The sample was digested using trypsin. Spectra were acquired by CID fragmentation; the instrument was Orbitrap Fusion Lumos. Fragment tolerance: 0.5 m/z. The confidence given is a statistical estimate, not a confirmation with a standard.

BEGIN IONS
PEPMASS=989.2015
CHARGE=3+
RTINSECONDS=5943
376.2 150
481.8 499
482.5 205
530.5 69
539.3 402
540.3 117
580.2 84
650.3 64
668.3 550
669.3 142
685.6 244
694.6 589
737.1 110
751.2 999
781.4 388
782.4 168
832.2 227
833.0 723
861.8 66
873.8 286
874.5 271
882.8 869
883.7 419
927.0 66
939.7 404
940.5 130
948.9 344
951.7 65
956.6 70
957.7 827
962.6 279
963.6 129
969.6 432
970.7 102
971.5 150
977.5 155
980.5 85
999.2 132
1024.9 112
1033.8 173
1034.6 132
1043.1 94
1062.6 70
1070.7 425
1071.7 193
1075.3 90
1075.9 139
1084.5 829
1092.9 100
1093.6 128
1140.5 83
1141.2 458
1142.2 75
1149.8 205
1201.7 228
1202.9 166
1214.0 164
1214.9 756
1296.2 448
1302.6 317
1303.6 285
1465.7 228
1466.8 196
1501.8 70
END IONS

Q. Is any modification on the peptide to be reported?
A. Yes. To be listed: a TMT 6/10/11-plex tag on the N-terminus, a TMT 6/10/11-plex tag on K1 and a TMT 6/10/11-plex tag on K19.

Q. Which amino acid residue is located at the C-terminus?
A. It is lysine (K).

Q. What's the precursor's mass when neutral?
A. Neutral mass: 2964.583 Da; formula: (m/z − 1.00728) × 3.

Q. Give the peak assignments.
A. y1+ +K(tmt) 376.2, y2+ +Y 539.3, y3+ +E 668.3, y4+ +L 781.4, y6+ +ST 969.6, y7+ +T 1070.7, y8+ +M 1201.7, y9+ +T 1302.6, y10+ +Y 1465.7, b4+ 962.6, b4++ 481.8, b5++ +P 530.5, b6++ +V 580.2, b8++ +TQ 694.6, b9++ +L 751.2, b12++ +YTM 948.9, b13++ +T 999.2, b15++ +ST 1092.9, b16++ +L 1149.8, b17++ +E 1214.0, y3-H2O+ 650.3, b12-H2O++ 939.7, b14-H2O++ 1033.8, b11-NH3++ or b11-H2O++ 874.5, b11++ or y5+ 882.8, b6-H2O+ or b16-H2O++ 1140.5, y2+ M+1 540.3, y3+ M+1 669.3, y4+ M+1 782.4, b4+ M+1 963.6, y6+ M+1 970.7, y7+ M+1 1071.7, y9+ M+1 1303.6, y10+ M+1 1466.8

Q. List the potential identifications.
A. (tmt)-K(tmt)EMDPVTQLYTMTSTLEYK(tmt)
How sure: 0.99

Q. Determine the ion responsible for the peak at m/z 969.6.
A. Identity of m/z 969.6: y6+ - the last 6 residues (STLEYK), charge 1+.

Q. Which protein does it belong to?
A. CD166 antigen (ALCAM, Q13740), residues 190 to 208.